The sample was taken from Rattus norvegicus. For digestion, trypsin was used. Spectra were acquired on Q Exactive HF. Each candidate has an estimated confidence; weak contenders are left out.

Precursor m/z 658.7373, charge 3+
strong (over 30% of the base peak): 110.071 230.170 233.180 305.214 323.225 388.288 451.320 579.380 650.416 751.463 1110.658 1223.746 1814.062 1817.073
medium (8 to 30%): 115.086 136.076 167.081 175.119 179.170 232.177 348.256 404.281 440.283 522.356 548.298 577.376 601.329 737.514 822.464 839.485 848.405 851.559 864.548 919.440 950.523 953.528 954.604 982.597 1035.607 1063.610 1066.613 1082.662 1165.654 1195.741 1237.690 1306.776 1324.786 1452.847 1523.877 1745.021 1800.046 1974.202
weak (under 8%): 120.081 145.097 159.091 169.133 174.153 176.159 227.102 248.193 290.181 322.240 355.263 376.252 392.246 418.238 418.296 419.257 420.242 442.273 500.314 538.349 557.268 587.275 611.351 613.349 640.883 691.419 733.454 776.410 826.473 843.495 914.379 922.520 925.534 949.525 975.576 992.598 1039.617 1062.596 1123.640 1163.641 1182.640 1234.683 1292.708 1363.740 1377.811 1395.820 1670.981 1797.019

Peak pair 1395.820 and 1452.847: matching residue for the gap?
The spacing of 57.027 matches glycine (G), whose residue mass is 57.021.

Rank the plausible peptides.
(tmtpro)-K(tmtpro)NMQLTAGAK(tmtpro)
Confidence: 0.99

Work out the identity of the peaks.
whole tag at 305.214, y1 at 451.320, y2 at 522.356, y3 at 579.380, y4 at 650.416, y5-H2O at 733.454, b1 at 737.514, y5 at 751.463, b2 at 851.559, y6 at 864.548, a3 at 954.604, y7-NH3 at 975.576, b3 at 982.597, y7 at 992.598, a4 at 1082.662, b4 at 1110.658, y8 at 1123.640, a5 at 1195.741, b5 at 1223.746, y9 at 1237.690, b6-H2O at 1306.776, b6 at 1324.786, b7-H2O at 1377.811, b7 at 1395.820, b8 at 1452.847, b9 at 1523.877, p at 1974.202